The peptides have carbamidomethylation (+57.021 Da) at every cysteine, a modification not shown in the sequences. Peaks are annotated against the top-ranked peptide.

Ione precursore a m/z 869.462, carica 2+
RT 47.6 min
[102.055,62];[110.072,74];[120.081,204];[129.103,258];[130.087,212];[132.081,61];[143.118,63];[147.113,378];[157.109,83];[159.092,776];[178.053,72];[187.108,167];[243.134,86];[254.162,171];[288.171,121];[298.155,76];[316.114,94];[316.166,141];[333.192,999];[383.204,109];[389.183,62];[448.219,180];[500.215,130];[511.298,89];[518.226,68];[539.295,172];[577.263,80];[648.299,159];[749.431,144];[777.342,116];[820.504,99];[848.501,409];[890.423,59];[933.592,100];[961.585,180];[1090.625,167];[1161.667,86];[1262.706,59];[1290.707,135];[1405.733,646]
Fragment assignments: y1 147.113, y2 333.192, y3 448.219, y4 577.263, y5 648.299, y6 777.342, y7 890.423, b2 254.162, b3 383.204, b5 539.295, b7 749.431, b8 848.501, b9 961.585, b10 1090.625, b11 1161.667, b12 1290.707, b13 1405.733, y1-H2O 129.103, y1-NH3 130.087, y2-NH3 316.166, a5 511.298, a8 820.504, a9 933.592, a12 1262.706, int IE 243.134, int AED 316.114, imm E 102.055, imm W 159.092
Assignment: RPEGVPLVIEAEDWK, 99%
Modifications: none; Formula: C79H124N20O24; Theoretical neutral mass: 1736.9097 Da; Share of listed intensity explained: 84%; Neutral mass: 1736.909 Da; Order taken from the database: R1-P2, G4-V5, P6-L7

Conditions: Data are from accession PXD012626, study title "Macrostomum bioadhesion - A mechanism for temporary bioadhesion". Derived from Macrostomum lignano. Sample details: strain: DV1; material: tail tissue; extract: deglycosylated. Proteolysis: trypsin. For these measurements the instrument was Q Exactive and fragmentation was done by HCD.